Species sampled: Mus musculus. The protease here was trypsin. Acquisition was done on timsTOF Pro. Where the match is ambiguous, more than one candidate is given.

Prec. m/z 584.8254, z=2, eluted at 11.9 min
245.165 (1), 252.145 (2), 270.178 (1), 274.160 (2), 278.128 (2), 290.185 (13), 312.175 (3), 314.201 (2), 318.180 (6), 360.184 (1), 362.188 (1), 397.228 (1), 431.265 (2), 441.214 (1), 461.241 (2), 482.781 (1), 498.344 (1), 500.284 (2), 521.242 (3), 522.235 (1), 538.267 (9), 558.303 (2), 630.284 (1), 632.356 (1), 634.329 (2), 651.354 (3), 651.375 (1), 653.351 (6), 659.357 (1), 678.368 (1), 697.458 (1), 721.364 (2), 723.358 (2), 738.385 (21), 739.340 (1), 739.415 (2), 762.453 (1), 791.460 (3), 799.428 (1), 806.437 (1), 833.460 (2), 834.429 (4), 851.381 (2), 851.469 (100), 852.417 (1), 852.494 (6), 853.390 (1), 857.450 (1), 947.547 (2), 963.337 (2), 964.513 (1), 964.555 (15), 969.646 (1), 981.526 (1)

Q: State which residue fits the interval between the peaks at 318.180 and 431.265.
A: The interval measures 113.085 and matches leucine or isoleucine (L/I), residue mass 113.084.

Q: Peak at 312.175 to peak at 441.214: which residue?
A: Observed 129.039, residue mass 129.043, matched to glutamate (E).

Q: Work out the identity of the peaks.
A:
312.18 y2 +HR
441.21 y3 +E
538.27 y4 +P
651.35 y5 +L
738.39 y6 +S
851.47 y7 +L
964.56 y8 +L
482.78 y8²⁺
318.18 b2 +(+57.02)-FL
431.27 b3 +L
521.24 y4-NH3
634.33 y5-NH3
721.36 y6-NH3
833.46 y7-H2O
500.28 b4-H2O
290.19 a2

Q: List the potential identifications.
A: (+57.02)-FLLSLPEHR
Probability correct: 85%

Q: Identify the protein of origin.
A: 26S proteasome non-ATPase regulatory subunit 6 (Psmd6, Q99JI4), residues 24 to 32.

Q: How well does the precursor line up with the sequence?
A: m/z (calc) = 584.8273; error = -3.2 ppm.

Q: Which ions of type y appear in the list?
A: y2, y3, y4, y5, y6, y7 and y8.